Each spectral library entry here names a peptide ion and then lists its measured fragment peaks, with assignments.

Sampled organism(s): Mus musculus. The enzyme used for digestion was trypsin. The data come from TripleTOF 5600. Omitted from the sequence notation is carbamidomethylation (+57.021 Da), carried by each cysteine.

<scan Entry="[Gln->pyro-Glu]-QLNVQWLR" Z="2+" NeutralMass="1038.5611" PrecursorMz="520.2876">
<mass>602.34 474.28 410.24 339.17 585.33 701.43 282.05 438.24 393.21 288.20 225.13 511.77 281.04 197.13 408.23 549.25 711.40 752.38</mass>
<I>1.000 0.465 0.258 0.256 0.172 0.172 0.171 0.171 0.143 0.114 0.087 0.085 0.058 0.058 0.058 0.058 0.058 0.058</I>
<ion>"y4+" "y3+" "a4+" "b3+" "" "" "" "b4+" "" "y2+" "b2+" "parent-NH3++" "" "a2+" "y6++" "" "" "b6+"</ion>
</scan>
Reliability: very high, 99%